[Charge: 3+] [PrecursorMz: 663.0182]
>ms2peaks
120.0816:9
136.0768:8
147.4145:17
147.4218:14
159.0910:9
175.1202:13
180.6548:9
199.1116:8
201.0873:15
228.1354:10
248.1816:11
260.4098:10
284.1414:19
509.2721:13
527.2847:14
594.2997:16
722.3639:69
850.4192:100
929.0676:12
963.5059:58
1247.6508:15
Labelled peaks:
| m/z | ion |
|---|---|
| 175.12 | y1 +R |
| 594.30 | y4 +YQQ |
| 722.36 | y5 +Q |
| 850.42 | y6 +Q |
| 963.51 | y7 +I |
| 201.09 | b2 +EA |
| 527.28 | b5 +INV |
| 509.27 | b5-H2O |
| 228.14 | internal IN |
| 284.14 | internal PW |
| 136.08 | immonium Y |
| 159.09 | immonium W |
Suggested sequence: EAINVITPWIQQYQQR
Confidence: 90%
Not ruled out: none found
PTMs: none | Precursor mass error: +0.2 ppm | Matched intensity: 77% | Bonds covered: 7 of 15 | Organism: Trichoplusia ni | Neutral mass: 1986.033 Da | Order not shown by the fragments: E1-A2, I3-V5, I6-W9, Y13-Q15

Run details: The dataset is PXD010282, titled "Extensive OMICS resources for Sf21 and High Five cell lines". Species in the dataset: Spodoptera frugiperda and Trichoplusia ni. Conditions of this sample: strain: High Five; material: cells; extract: tryptic peptides, high pH reversed-phase prefractionated; method: MaxQuant Andromeda peak list, HCD FTMS. Enzymatic digestion was performed using trypsin. Peaks come from MaxQuant's processed lists, in which most multiply charged fragments are given as 1+.